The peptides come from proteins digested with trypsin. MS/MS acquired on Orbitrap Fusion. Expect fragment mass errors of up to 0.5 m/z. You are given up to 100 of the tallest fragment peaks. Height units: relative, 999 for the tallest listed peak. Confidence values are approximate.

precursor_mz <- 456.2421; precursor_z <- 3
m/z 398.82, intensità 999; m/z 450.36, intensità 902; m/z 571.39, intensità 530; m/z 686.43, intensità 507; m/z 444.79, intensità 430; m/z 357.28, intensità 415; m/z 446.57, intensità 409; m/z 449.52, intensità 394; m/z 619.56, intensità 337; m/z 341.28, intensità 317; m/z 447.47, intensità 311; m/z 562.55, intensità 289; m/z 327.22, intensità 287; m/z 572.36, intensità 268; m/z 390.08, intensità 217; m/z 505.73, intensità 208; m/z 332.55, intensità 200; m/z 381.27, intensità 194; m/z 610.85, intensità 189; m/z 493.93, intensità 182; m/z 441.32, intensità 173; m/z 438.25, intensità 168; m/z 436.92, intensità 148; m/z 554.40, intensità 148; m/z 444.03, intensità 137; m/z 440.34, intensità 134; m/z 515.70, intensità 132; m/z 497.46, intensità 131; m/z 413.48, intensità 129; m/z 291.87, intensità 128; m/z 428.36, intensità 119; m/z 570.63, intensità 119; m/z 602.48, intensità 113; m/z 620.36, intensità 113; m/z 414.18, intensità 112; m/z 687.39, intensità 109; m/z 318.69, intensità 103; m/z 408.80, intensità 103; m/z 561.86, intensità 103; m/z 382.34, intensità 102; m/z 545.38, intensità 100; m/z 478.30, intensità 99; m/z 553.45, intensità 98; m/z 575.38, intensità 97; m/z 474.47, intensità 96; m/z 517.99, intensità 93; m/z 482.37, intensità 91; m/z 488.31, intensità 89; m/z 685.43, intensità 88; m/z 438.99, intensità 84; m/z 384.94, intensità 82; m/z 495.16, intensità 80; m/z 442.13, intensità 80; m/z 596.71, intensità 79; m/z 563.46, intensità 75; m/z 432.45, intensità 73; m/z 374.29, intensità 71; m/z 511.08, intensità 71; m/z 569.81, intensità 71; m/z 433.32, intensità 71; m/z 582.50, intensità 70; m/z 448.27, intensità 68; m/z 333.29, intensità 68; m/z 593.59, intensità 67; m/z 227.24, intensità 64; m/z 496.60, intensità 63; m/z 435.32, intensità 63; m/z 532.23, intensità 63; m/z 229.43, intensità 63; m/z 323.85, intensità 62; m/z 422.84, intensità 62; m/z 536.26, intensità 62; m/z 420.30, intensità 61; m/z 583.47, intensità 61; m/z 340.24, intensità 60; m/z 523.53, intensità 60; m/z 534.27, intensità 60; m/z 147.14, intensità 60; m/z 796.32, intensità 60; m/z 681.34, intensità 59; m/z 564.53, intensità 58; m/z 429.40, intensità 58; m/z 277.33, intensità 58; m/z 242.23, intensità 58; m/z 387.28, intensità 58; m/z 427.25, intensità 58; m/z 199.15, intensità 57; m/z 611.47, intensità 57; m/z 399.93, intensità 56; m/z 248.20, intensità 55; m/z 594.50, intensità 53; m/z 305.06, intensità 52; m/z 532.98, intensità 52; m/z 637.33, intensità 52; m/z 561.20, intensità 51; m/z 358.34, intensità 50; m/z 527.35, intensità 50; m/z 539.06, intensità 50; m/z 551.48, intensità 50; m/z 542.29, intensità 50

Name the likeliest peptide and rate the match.
KHDNWDLTPLK (prob. 99%)

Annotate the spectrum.
y(1)+ at 147.14, b(5)++ at 341.28, y(3)+ at 357.28, y(3)+ isotope at 358.34, b(3)+ at 381.27, b(6)++ at 398.82, y(7)++ at 436.92, y(4)-H2O+ at 440.34, y(4)-NH3+ at 441.32, precursor-H2O+++ at 450.36, b(4)-NH3+ at 478.30, y(8)++ at 493.93, b(8)++ at 505.73, b(9)++ or y(5)-NH3+ at 554.40, y(5)+ at 571.39, y(5)+ isotope at 572.36, b(10)++ or y(10)-H2O++ at 610.85, y(10)++ at 619.56, b(5)+ at 681.34, y(6)+ at 686.43, y(6)+ isotope at 687.39, b(6)+ at 796.32

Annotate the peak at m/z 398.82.
m/z 398.82 is due to b(6)++, that is, the first 6 residues (KHDNWD), charge 2+.

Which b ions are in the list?
b3, b5, b6 and b8.

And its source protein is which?
Paraoxonase (PON3, A0A9L0RNJ9), residues 249 to 259.